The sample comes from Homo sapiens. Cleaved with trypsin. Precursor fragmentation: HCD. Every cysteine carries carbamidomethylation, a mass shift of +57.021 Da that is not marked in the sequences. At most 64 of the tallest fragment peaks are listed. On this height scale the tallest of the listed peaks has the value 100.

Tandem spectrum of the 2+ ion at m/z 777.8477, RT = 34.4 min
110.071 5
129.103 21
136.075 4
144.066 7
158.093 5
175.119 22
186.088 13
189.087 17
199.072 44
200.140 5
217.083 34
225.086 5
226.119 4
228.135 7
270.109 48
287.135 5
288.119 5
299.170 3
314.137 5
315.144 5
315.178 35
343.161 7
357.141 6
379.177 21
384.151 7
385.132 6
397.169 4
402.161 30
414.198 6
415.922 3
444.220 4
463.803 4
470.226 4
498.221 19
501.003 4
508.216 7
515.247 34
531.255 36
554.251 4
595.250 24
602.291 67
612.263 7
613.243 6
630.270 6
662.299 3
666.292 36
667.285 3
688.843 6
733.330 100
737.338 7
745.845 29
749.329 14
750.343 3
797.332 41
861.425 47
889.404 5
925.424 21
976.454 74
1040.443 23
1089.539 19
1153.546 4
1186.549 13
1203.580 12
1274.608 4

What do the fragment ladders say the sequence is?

The precursor ion (m/z 777.8477, charge 2+) has a neutral mass of 1553.681 Da.

y series, read from the C-terminus, beginning at water plus a proton (19.018):
y1 175.119: +156.101 = R
y3 379.177: +204.058 = a gap consistent with G + M(+15.99)
y4 508.216: +129.039 = E
y5 595.250: +87.034 = S
y6 666.292: +71.042 = A
y7 797.332: +131.040 = M
y8 925.424: +128.092 = K
y9 1040.443: +115.019 = D
y10 1153.546: +113.103 = L/I
Going from the last y ion to the whole peptide (MH+): 401.14 = an unread stretch

b ladder (N-terminus first), start = proton (1.007):
b2 217.083: +216.076 = a gap consistent with D + T, or E + S
b3 288.119: +71.036 = A
b4 402.161: +114.042 = N
b5 515.247: +113.086 = L/I
b6 630.270: +115.023 = D
b8 889.404: +259.134 = a gap consistent with K + M

These singly charged ions give only part of the sequence: (216.076 Da)ANLDKMASE(204.058 Da)R. L stands for leucine or isoleucine, which have the same mass.

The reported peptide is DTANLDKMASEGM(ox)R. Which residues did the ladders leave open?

The gap of 216.076 is DT, calculated 216.075.
The gap of 204.058 is GM(ox), calculated 204.057.
Total: 1553.681 Da calculated, 1553.681 Da from the precursor.

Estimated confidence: 99%
What each peak is: 175.12 y(1) +R, 379.18 y(3) +GM(ox), 508.22 y(4) +E, 595.25 y(5) +S, 666.29 y(6) +A, 797.33 y(7) +M, 925.42 y(8) +K, 1040.44 y(9) +D, 1153.55 y(10) +L, 217.08 b(2) +DT, 288.12 b(3) +A, 402.16 b(4) +N, 515.25 b(5) +L, 630.27 b(6) +D, 889.40 b(8) +KM, 158.09 y(1)-NH3, 315.18 y(3)-CH4SO, 444.22 y(4)-CH4SO, 531.26 y(5)-CH4SO, 602.29 y(6)-CH4SO, 733.33 y(7)-CH4SO, 861.43 y(8)-CH4SO, 976.45 y(9)-CH4SO, 1089.54 y(10)-CH4SO, 1203.58 y(11)-CH4SO, 199.07 b(2)-H2O, 270.11 b(3)-H2O, 384.15 b(4)-H2O, 385.13 b(4)-NH3, 498.22 b(5)-NH3, 612.26 b(6)-H2O, 613.24 b(6)-NH3, 189.09 a(2), 745.85 p-CH4SO^2, 186.09 int(AN), 200.14 int(NL-CO), 228.14 int(NL), 287.14 int(TAN), 299.17 int(ANL), 343.16 int(NLD), 414.20 int(ANLD)